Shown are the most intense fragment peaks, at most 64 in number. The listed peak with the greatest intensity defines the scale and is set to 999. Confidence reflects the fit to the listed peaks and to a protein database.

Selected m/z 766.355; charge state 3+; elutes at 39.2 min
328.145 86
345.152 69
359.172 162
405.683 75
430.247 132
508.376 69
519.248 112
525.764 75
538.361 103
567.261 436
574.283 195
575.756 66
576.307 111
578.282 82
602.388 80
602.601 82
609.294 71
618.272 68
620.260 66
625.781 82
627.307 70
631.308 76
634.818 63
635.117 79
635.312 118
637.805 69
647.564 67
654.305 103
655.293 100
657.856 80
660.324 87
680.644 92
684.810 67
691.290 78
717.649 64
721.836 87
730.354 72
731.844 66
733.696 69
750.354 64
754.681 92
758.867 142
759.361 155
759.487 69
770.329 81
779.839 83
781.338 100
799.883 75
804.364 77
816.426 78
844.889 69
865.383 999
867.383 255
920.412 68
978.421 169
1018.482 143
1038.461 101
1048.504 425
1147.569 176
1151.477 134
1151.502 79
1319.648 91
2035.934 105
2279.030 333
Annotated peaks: 567.26 y4; 865.38 y7; 575.76 y10^2; 730.35 y13^2; 758.87 y14^2; 920.41 y16^2; 359.17 b3; 618.27 b5; 781.34 b6; 1048.50 b9; 1147.57 b10; 721.84 y13-NH3^2; 750.35 y14-NH3^2; 2035.93 y18-NH3
Best candidate: LMNVC[Carbamidomethyl]YGPLVNGNPNSPYC[Carbamidomethyl]K
Reliability: 90%
Calculated monoisotopic mass: 2296.0439 Da; Matched intensity: 38%; Bonds covered: 9 of 19; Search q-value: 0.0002; Protein match: TonB-dependent receptor (CCNA_02910, A0A0H3CBS1); Position in protein: 763-782; Precursor neutral mass: 2296.043 Da; Residues whose order the peaks leave open: L1-N3, P8-L9, N11-N13, P14-S16, P17-K20

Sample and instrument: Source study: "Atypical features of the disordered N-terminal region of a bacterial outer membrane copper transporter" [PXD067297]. The specimen is from Caulobacter vibrioides NA1000. Sample details: strain: NA1000; medium: PYE. For digestion, trypsin was used. Note that the instrument was timsTOF Pro.